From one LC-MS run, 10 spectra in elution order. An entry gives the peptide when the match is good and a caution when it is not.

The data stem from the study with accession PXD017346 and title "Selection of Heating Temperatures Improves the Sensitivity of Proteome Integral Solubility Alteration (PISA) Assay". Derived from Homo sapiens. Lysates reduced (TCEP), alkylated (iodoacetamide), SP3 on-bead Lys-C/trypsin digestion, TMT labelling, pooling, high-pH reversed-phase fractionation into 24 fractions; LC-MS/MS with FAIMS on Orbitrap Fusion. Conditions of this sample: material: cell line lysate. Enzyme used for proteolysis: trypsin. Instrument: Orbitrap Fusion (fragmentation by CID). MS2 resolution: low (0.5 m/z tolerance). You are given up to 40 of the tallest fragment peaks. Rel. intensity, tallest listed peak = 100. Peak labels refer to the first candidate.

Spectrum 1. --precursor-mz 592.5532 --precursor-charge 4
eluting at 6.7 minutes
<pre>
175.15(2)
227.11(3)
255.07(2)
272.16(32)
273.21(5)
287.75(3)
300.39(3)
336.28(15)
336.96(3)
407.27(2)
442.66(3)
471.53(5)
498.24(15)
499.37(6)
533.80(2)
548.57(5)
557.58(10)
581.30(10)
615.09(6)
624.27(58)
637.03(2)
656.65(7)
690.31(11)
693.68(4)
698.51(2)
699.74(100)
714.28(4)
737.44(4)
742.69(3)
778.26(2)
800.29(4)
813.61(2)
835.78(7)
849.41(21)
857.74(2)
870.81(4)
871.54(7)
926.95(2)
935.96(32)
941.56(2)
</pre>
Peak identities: none made
Proposed sequence: no reliable match
Neutral mass: 2366.184 Da

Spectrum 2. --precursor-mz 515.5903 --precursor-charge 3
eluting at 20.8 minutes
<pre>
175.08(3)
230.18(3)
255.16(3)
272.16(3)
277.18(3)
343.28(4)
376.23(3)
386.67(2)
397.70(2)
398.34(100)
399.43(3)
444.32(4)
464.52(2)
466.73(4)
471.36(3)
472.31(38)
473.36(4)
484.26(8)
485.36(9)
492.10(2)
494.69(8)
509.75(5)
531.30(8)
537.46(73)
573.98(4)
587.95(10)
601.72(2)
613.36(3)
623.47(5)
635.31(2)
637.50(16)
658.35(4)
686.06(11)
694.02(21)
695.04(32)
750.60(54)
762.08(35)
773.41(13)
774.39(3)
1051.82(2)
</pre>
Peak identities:
- y1, 175.08
- y2, 272.16
- y4, 484.26
- y6^2, 398.34
- y8^2, 537.46
- b1, 343.28
- b2, 472.31
- b4, 750.60
- b6^2, 531.30
- b7^2, 587.95
- b8^2, 637.50
- b9^2, 686.06
- y2-17, 255.16
- a2, 444.32
- precursor-18^3, 509.75
- b2 13C, 473.36
Proposed sequence: [TMT6plex]-IEYDC[Carbamidomethyl]ELVPR + a sodium ion in place of a proton (+21.982 Da) (site open) (0.90)
Source protein: Protein RCC2 (RCC2, Q9P258)
Protein's organism: Homo sapiens
Neutral mass: 1543.749 Da

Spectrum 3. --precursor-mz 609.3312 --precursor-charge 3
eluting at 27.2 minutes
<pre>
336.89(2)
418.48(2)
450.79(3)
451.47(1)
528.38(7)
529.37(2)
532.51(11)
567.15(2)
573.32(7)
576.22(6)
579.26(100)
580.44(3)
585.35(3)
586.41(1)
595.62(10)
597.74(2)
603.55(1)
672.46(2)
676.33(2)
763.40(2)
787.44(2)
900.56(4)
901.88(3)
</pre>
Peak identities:
- y4, 676.33
- y5, 763.40
- b5, 787.44
- b6, 900.56
- b6^2, 450.79
- b7^2, 532.51
- b9-18^2, 595.62
Proposed sequence: [TMT6plex]-VSLEEIYSGC[Carbamidomethyl]T[Dehydrated]K[TMT6plex] (0.30); alternatively [TMT6plex]-VSLEEIYS[Dehydrated]GC[Carbamidomethyl]TK[TMT6plex] (0.10)
These differ only in where the modification sits.
Neutral mass: 1824.972 Da

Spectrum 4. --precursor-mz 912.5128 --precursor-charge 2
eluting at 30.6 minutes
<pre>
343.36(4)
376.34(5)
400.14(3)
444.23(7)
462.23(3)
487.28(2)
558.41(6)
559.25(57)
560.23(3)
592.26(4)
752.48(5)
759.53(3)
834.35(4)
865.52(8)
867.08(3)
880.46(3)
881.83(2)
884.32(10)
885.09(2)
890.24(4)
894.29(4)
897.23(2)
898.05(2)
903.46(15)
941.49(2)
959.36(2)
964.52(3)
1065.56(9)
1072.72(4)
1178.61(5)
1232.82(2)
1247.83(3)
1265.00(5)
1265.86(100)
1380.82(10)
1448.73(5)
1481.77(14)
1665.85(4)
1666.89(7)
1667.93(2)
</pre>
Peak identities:
- y1, 376.34
- y3, 592.26
- y4, 752.48
- y5, 865.52
- y6, 964.52
- y7, 1065.56
- y8, 1178.61
- y9, 1265.86
- y10, 1380.82
- y11, 1481.77
- b1, 343.36
- b2, 444.23
- b3, 559.25
- b5, 759.53
- b8, 1072.72
- b9, 1232.82
- b11, 1448.73
- y2-18, 487.28
- y9-18, 1247.83
- b7-18, 941.49
- precursor-18^2, 903.46
- b3 13C, 560.23
Proposed sequence: [TMT6plex]-ITN[Deamidated]SLTVLC[Carbamidomethyl]SEK[TMT6plex] (0.95)
Mass error: -0.3 ppm
Intensity explained: 80%
Source protein: Eukaryotic translation initiation factor 3 subunit J (EIF3J, O75822)
Protein's organism: Homo sapiens
Neutral mass: 1823.011 Da

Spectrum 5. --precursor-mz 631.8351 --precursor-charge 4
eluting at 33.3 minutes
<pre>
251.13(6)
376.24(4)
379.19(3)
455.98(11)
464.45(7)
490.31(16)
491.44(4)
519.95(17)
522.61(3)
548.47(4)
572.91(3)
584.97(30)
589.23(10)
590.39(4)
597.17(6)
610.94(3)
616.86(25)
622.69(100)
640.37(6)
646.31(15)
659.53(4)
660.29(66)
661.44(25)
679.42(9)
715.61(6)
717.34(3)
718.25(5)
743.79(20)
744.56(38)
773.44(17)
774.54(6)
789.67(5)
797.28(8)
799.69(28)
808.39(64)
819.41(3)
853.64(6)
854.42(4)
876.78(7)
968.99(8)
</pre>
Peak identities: none made
Proposed sequence: unknown
Neutral mass: 2523.311 Da

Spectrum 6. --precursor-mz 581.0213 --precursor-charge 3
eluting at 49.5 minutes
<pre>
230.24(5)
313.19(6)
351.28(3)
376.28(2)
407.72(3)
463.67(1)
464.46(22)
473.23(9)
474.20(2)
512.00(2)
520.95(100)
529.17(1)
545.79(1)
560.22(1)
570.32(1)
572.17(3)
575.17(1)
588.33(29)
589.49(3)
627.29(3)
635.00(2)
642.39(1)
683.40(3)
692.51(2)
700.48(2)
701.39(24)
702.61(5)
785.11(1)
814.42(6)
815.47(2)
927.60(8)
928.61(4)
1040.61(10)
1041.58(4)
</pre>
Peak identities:
- y1, 376.28
- y2, 473.23
- y3, 588.33
- y4, 701.39
- y4^2, 351.28
- b4, 642.39
- b8, 1040.61
- b8^2, 520.95
- b10^2, 635.00
- y6^2 or b7^2, 464.46
- y6 or b7, 927.60
- y2 13C, 474.20
- y3 13C, 589.49
- b8 13C, 1041.58
Proposed sequence: [TMT6plex]-TVVLGDLLIDD[Dehydrated]K[TMT6plex] (0.80); alternatively [TMT6plex]-TVVLGDLLID[Dehydrated]DK[TMT6plex] (0.05)
These differ only in where the modification sits.
Source protein: 5'(3')-deoxyribonucleotidase, cytosolic type (NT5C, Q8TCD5)
Protein's organism: Homo sapiens
Neutral mass: 1740.042 Da

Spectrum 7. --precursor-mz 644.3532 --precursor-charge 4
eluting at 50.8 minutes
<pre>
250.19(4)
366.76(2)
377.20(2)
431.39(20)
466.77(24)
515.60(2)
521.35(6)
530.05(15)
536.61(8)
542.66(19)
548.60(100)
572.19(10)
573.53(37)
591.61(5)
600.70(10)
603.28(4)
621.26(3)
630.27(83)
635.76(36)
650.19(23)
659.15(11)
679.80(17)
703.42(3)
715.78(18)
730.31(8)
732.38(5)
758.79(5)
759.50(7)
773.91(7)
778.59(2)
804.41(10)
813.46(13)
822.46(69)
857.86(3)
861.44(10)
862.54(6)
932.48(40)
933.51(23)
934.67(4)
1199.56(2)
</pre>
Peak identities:
- y4, 703.42
- y7^2, 530.05
- y8^2, 573.53
- y9^2, 630.27
- y10^2, 679.80
- y11^2, 730.31
- y12^2, 773.91
- y13^2, 822.46
- y14^2, 857.86
- b1, 377.20
- b3, 603.28
- b4, 732.38
- b4^2, 366.76
- b5, 861.44
- b5^2, 431.39
- b6, 932.48
- b6^2, 466.77
- b10^2, 659.15
- b11^2, 715.78
- b12^2, 758.79
- b9-18, 1199.56
- b9-18^2 or b9-17^2, 600.70
- y13-17^2 or y13-18^2, 813.46
- b5 13C, 862.54
- b6 13C, 933.51
Proposed sequence: [TMT6plex]-FPEEEAPSTVLSQNLFT[Dehydrated]PK[TMT6plex] (0.70); alternatively [TMT6plex]-FPEEEAPSTVLS[Dehydrated]QNLFTPK[TMT6plex] (0.05)
These differ only in where the modification sits.
Neutral mass: 2573.384 Da

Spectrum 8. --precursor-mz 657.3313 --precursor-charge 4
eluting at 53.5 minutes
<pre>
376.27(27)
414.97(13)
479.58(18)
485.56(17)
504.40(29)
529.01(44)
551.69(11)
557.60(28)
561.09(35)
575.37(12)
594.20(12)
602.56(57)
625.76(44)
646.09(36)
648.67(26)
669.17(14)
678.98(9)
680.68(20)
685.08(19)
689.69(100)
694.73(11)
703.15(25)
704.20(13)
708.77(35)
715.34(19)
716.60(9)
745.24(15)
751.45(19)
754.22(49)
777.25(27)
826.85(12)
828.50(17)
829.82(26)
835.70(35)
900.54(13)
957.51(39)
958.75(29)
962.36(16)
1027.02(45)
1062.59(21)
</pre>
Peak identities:
- y1, 376.27
- y2, 504.40
- y3, 575.37
- y8^2, 602.56
- y9^2, 646.09
- y10^2, 689.69
- y11^2, 754.22
- y12^2, 835.70
- b4, 715.34
- b5, 828.50
- b6, 957.51
- b9^2, 669.17
- b12^2, 829.82
- b14^2, 962.36
Proposed sequence: [TMT6plex]-IVSWLEYESSFSNEEAQK[TMT6plex], carrying a sodium ion in place of a proton (+21.982 Da) at an undetermined site (0.90)
Source protein: Peptidyl-prolyl cis-trans isomerase FKBP4 (FKBP4, Q02790)
Protein's organism: Homo sapiens
Neutral mass: 2625.296 Da

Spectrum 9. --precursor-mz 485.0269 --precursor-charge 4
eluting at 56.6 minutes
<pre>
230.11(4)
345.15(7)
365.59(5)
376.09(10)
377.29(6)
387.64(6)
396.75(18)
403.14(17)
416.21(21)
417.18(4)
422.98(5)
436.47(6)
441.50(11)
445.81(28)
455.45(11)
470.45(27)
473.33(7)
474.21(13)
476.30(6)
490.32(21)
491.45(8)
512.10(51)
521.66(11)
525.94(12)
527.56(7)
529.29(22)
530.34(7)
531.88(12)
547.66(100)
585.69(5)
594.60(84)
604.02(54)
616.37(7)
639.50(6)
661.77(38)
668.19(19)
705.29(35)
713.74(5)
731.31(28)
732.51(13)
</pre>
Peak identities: none made
Proposed sequence: unknown
Neutral mass: 1936.078 Da

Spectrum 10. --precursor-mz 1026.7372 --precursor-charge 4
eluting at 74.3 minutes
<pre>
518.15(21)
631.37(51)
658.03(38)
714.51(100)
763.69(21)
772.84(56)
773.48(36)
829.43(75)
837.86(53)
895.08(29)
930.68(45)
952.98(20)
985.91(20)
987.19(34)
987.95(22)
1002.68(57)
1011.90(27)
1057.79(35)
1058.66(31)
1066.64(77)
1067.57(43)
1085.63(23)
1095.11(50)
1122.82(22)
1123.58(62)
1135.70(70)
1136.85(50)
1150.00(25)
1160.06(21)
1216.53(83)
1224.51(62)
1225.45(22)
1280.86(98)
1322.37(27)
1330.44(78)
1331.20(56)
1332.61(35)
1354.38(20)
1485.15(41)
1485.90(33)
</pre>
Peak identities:
- y10, 1135.70
- y15^2, 829.43
- y16^2, 895.08
- y18^2, 1002.68
- y19^2, 1066.64
- y20^2, 1122.82
- y21^2, 1216.53
- y22^2, 1280.86
- y23^2, 1330.44
- b2, 518.15
- b3, 631.37
- b6, 930.68
- b10, 1332.61
- b19^2, 1224.51
- b24^2, 1485.15
- b18-18^2, 1150.00
- b8-17 or b17-18^2, 1085.63
- y10 13C, 1136.85
Proposed sequence: [TMT6plex]-C[Carbamidomethyl]QIPDSTAETLVEWLQSQMTNGHLPGN[Deamidated]GDVYQER (0.65); alternatively [TMT6plex]-C[Carbamidomethyl]QIPDSTAETLVEWLQSQMTNGHLPGNGDVYQ[Deamidated]ER (0.05)
These differ only in where the modification sits.
Neutral mass: 4102.920 Da